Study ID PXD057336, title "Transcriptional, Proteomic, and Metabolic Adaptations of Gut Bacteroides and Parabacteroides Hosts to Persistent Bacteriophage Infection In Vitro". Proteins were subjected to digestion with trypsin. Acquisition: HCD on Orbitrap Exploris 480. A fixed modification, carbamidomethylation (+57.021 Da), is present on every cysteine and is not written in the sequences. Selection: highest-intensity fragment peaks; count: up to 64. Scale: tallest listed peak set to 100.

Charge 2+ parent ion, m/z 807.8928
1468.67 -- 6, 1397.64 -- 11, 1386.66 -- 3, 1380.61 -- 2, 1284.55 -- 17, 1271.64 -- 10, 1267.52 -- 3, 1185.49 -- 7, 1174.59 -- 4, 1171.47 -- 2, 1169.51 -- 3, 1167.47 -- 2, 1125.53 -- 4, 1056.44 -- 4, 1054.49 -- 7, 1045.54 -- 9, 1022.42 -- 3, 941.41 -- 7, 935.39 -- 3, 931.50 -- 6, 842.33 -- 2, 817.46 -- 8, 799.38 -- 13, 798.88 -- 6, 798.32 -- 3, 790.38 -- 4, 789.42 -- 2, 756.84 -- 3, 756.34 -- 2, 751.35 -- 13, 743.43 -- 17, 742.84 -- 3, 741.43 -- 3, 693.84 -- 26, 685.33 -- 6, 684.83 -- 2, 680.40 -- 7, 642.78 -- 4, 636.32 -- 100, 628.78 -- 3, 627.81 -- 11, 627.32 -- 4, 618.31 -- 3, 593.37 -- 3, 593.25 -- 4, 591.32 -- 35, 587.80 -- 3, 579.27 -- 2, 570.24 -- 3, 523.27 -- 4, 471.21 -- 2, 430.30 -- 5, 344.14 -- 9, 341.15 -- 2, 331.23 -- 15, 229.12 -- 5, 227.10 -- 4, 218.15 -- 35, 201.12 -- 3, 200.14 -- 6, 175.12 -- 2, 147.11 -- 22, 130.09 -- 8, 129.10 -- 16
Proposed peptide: IDDPENNHSYVIAK
Estimated confidence: near certain, 99%
Mods: none
Chemical formula: C70H107N19O25
Mass error: +1.5 ppm
Backbone bonds with an ion: 13 of 13
Precursor neutral mass: 1613.771 Da
Residues whose order the peaks leave open: none
Annotated peaks:
mz,ion
129.10,y(1)-H2O
130.09,y(1)-NH3
147.11,y(1)
200.14,y(2)-H2O
201.12,a(2)
218.15,y(2)
227.10,internal PE
229.12,b(2)
331.23,y(3)
341.15,internal PEN
344.14,b(3)
430.30,y(4)
523.27,y(9)^2
570.24,b(5)
587.80,y(10)^2
593.25,b(10)^2
593.37,y(5)
627.32,y(11)-H2O^2
627.81,y(11)-NH3^2
636.32,y(11)^2
642.78,b(11)^2
680.40,y(6)
684.83,y(12)-H2O^2
685.33,y(12)-NH3^2
693.84,y(12)^2
742.84,y(13)-NH3^2
751.35,y(13)^2
798.32,b(7)
798.88,p-H2O^2
799.38,p-NH3^2
817.46,y(7)
931.50,y(8)
935.39,b(8)
1022.42,b(9)
1045.54,y(9)
1167.47,b(10)-H2O
1174.59,y(10)
1185.49,b(10)
1267.52,b(11)-NH3
1271.64,y(11)
1284.55,b(11)
1380.61,b(12)-NH3
1386.66,y(12)
1397.64,b(12)
1468.67,b(13)